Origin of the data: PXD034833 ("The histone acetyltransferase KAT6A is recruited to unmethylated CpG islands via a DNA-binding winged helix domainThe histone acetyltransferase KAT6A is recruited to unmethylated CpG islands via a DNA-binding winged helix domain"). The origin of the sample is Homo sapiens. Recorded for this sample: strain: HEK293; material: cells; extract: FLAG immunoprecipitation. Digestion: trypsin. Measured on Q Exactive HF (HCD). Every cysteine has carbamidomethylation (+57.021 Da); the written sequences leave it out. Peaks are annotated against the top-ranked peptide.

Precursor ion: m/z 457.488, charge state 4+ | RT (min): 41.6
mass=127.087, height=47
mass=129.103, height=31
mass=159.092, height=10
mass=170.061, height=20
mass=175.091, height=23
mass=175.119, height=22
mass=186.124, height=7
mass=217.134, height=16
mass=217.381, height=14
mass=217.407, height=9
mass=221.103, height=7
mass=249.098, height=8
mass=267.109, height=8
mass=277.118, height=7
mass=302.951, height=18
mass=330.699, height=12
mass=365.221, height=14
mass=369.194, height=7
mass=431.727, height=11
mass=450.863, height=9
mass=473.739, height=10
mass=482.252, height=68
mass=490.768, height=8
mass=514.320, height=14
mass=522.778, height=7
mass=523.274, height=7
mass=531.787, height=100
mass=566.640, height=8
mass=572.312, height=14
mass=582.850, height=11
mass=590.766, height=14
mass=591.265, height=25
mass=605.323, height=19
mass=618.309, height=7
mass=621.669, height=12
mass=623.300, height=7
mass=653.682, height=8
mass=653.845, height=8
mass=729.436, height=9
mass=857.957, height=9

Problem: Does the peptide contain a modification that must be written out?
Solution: No, there is none to report.

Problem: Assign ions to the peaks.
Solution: 175.119 y1, 330.699 y5++, 431.727 y7++, 473.739 y8-NH3++, 482.252 y8++, 522.778 y9-H2O++, 523.274 y13+++, 531.787 y9++, 605.323 y10++, 618.309 b5, 653.845 y11++

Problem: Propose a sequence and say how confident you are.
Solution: MKFNPFVTSDRSKNR - firm, 99%

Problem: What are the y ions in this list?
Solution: y1, y5, y7, y8, y9, y10, y11 and y13.

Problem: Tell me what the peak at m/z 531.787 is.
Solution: The peak at m/z 531.787 is assigned to y9++, which represents the last 9 residues (VTSDRSKNR), charge 2+.

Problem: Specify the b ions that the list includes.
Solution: b5.